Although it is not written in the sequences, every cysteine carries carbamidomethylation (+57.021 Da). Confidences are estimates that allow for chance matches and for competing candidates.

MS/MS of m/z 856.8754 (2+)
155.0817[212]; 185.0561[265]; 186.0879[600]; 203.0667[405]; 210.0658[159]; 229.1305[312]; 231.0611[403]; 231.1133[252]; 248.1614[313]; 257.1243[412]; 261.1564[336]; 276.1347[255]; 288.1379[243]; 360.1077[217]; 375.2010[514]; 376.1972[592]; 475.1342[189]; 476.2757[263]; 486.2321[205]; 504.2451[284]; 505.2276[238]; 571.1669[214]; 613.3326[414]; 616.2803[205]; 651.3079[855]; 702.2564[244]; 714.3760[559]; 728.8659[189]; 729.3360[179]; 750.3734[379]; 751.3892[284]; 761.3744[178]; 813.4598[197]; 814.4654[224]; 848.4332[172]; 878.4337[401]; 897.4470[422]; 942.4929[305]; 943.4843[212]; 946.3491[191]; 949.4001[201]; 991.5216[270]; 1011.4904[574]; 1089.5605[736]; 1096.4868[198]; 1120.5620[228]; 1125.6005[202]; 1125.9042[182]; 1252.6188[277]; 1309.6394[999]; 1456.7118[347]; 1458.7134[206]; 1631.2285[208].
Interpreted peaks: 261.16: y2, 375.20: y3, 504.25: y4, 651.31: y5, 750.37: y6, 897.45: y7, 1011.49: y8, 231.06: b2, 360.11: b3, 475.13: b4, 702.26: b6, 486.23: y4-H2O, 571.17: b5-H2O, 946.35: b8-NH3, 203.07: a2
Possible sequences:
1. DDEDNLNFVFENNK | 0.99
Modified residues: none
Chemical formula: C73H105N19O29
Calculated mass: 1711.7326 Da
Precursor mass error: +2.2 ppm
Intensity explained: 32%
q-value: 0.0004
Order not fixed by the main ion series: N5-L6, N13-K14

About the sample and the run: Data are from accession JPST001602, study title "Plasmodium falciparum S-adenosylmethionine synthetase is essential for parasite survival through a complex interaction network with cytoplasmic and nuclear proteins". Sample details: organism: Plasmodium falciparum; strain: NF54; extract: streptavidin pull-down of biotinylated proteins; method: nanoLC-MS/MS Orbitrap Exploris 480 DDA positive mode. Proteins were subjected to digestion with trypsin. MS/MS fragmentation: HCD.